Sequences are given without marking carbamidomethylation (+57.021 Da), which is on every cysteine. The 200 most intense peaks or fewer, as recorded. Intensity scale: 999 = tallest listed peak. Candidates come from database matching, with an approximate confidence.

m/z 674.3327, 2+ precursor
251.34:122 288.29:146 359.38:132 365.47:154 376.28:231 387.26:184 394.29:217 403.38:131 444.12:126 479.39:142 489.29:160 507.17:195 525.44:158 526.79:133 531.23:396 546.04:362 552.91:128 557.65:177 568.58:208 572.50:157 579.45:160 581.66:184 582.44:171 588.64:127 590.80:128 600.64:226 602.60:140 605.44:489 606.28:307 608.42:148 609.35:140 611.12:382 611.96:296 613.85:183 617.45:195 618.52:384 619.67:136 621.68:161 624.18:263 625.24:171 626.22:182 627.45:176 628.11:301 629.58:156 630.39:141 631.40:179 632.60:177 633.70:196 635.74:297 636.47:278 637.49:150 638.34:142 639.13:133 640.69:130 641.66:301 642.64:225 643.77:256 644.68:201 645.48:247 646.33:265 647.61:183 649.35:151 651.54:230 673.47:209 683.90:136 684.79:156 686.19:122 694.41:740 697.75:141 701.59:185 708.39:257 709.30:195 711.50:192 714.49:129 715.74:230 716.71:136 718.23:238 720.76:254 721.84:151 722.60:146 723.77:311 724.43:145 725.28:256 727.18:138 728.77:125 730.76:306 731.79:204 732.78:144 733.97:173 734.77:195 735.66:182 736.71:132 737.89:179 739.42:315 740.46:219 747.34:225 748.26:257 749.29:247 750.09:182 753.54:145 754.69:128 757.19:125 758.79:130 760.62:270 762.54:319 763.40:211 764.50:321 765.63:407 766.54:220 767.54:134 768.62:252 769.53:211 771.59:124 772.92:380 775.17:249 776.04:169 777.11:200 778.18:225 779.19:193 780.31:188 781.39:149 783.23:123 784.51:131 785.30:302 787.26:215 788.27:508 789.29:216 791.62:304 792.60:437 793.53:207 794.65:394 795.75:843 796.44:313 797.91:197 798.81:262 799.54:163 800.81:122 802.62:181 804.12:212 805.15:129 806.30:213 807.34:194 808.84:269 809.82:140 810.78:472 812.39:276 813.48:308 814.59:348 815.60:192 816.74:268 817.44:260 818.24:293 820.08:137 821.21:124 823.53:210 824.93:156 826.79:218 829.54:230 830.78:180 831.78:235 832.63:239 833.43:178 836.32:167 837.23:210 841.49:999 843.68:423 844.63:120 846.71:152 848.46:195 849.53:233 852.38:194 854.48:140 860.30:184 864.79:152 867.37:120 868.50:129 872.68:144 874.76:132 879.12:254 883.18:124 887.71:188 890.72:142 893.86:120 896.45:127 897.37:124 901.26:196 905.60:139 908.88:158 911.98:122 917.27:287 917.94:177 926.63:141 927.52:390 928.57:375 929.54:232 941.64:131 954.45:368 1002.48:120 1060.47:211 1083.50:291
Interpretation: YTEIFYQDLR (90%)
Modified residues: none; Calculated monoisotopic mass: 1346.6507 Da; Precursor error: +0.1 ppm; Explained intensity: 9%; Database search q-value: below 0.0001; Protein match: Cholesterol side-chain cleavage enzyme, mitochondrial (CYP11A1, P00189); Protein positions: 280-289; Measured neutral mass: 1346.651 Da
What each peak is:
y6: 841.49
y5: 694.41
y4: 531.23
y7: 954.45
y8: 1083.50
b6: 817.44
b3: 394.29
b8: 1060.47
b4: 507.17
y2: 288.29
y3: 403.38

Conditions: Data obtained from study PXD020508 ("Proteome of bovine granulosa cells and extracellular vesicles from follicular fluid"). The sample material stems from Bos taurus. The proteins had been digested by trypsin. Instrument used: LTQ Orbitrap Velos. MS2 resolution: low (0.5 m/z tolerance).